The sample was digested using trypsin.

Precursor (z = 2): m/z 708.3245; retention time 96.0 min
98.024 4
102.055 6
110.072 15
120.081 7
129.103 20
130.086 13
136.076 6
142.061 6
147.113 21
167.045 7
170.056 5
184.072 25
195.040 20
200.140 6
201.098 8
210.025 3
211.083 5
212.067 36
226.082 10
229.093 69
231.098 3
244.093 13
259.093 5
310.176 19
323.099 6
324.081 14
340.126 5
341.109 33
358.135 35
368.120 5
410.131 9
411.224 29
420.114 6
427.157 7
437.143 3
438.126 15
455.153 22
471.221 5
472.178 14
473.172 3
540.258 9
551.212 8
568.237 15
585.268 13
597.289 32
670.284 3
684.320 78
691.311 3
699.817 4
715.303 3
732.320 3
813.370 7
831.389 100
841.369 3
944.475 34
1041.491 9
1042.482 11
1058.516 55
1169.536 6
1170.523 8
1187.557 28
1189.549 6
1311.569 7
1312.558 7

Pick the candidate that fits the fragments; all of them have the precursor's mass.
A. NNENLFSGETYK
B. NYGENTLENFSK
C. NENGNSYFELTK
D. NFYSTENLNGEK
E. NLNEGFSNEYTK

(A)

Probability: 0.99
Ion assignments:
- 102.055: imm E
- 120.081: imm F
- 129.103: y1-H2O
- 130.086: y1-NH3
- 136.076: imm Y
- 147.113: y1
- 201.098: a2
- 211.083: b2-H2O
- 212.067: b2-NH3
- 226.082: int(NE-H2O)
- 229.093: b2
- 231.098: int(ET)
- 244.093: int(NE)
- 310.176: y2
- 340.126: b3-H2O
- 341.109: b3-NH3
- 358.135: b3
- 411.224: y3
- 455.153: b4-NH3
- 471.221: int(NENL)
- 472.178: b4
- 568.237: b5-NH3
- 585.268: b5
- 597.289: y5
- 684.320: y6
- 699.817: parent-NH3^2
- 715.303: b6-NH3
- 831.389: y7
- 944.475: y8
- 1041.491: y9-NH3
- 1058.516: y9
- 1170.523: y10-NH3
- 1187.557: y10